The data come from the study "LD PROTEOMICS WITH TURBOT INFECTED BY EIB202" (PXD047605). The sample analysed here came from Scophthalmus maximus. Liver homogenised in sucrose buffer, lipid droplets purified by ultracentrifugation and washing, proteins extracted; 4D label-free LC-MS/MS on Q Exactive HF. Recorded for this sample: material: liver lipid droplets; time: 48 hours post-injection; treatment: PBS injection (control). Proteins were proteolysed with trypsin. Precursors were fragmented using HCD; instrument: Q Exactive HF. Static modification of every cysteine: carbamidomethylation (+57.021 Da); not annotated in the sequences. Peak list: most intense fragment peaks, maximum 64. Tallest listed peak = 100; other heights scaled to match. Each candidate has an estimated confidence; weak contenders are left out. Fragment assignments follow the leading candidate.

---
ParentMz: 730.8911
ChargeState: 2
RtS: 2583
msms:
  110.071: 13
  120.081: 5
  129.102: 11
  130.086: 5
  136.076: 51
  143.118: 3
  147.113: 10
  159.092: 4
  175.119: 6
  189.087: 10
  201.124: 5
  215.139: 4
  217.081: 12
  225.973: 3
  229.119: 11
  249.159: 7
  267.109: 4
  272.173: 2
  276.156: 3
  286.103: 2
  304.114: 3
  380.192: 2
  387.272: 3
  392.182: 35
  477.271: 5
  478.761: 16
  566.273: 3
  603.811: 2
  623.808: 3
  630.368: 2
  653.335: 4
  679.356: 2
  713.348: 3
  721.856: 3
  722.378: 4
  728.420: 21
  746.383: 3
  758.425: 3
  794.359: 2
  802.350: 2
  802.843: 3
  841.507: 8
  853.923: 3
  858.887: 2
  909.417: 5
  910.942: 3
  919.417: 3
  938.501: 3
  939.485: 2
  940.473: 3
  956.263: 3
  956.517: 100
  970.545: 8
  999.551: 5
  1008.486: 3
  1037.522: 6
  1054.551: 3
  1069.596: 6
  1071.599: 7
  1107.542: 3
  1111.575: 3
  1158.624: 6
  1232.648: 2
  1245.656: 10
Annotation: 136.076 (imm. Y) | 175.119 (y1) | 201.124 (a2) | 229.119 (b2) | 387.272 (y3) | 392.182 (b3) | 478.761 (y8 2+) | 722.378 (p-NH3 2+) | 758.425 (y6) | 938.501 (y8-H2O) | 939.485 (y8-NH3) | 956.517 (y8) | 1069.596 (y9) | 1232.648 (y10)
ID: LDYIPTQQDVLR
Confidence: confident, 99%
Modified residues: none
Error: +0.4 ppm
Further peaks fit a co-eluting peptide: SESSTELPELLEK (2+), giving 147.113 (y1) | 217.081 (b2) | 276.156 (y2) | 304.114 (b3) | 728.420 (y6) | 841.507 (y7) | 970.545 (y8) | 1071.599 (y9) | 1158.624 (y10) | 1245.656 (y11)